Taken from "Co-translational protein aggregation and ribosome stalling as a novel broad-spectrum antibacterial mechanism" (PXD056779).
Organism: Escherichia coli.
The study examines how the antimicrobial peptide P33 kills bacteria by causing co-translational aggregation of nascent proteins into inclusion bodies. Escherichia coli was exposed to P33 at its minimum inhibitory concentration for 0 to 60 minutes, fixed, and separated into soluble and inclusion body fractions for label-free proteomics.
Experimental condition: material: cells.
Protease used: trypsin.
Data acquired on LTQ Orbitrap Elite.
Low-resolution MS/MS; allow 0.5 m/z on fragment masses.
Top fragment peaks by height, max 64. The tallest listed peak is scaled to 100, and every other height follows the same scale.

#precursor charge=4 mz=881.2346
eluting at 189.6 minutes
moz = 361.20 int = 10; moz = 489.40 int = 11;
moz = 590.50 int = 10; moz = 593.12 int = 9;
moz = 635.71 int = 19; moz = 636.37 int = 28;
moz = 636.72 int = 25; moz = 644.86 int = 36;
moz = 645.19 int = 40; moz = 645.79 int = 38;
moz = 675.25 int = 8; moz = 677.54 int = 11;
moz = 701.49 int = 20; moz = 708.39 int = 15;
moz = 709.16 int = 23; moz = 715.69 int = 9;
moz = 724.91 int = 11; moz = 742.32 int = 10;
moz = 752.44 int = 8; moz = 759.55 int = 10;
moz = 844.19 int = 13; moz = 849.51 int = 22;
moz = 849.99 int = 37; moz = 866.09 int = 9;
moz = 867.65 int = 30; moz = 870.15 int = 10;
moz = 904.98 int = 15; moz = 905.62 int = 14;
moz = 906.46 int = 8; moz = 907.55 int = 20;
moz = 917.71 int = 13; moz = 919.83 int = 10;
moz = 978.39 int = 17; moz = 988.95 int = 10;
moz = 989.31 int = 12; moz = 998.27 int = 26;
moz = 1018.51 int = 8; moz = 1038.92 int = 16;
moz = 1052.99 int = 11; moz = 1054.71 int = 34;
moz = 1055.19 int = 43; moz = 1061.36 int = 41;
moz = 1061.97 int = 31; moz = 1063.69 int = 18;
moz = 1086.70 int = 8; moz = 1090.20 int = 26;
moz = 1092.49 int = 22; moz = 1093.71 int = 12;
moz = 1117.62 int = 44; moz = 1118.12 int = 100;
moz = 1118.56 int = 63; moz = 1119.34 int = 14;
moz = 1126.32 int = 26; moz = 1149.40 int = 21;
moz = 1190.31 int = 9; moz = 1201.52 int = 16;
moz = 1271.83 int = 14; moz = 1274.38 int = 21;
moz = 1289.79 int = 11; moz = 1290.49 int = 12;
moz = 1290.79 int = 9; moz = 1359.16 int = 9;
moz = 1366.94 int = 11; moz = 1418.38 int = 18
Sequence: IAKEALTFDDVLLVPAHSTVLPNTADLSTQLTK
Posterior probability: 90%
Also possible: none
PTMs: none
Formula: C158H261N39O51
Monoisotopic mass: 3520.9029 Da
Share of listed intensity explained: 29%
Bond coverage: 11 of 32
Protein: Inosine-5'-monophosphate dehydrogenase (guaB, P0ADG8)
Protein's organism: Escherichia coli
Interpreted peaks:
361.20: y(3)+ +LTK
489.40: y(4)+ +Q
590.50: y(5)+ +T
677.54: y(6)+ +S
905.62: y(8)+ +DL
645.19: y(12)++
701.49: y(13)++ +L
715.69: b(13)++
917.71: b(17)++
1061.36: b(20)++ +STV
1118.12: b(21)++ +L
1366.94: b(26)++
978.39: b(28)+++ +LS
1054.71: b(30)+++ +TQ
1092.49: b(31)+++ +L
906.46: y(8)+ 13C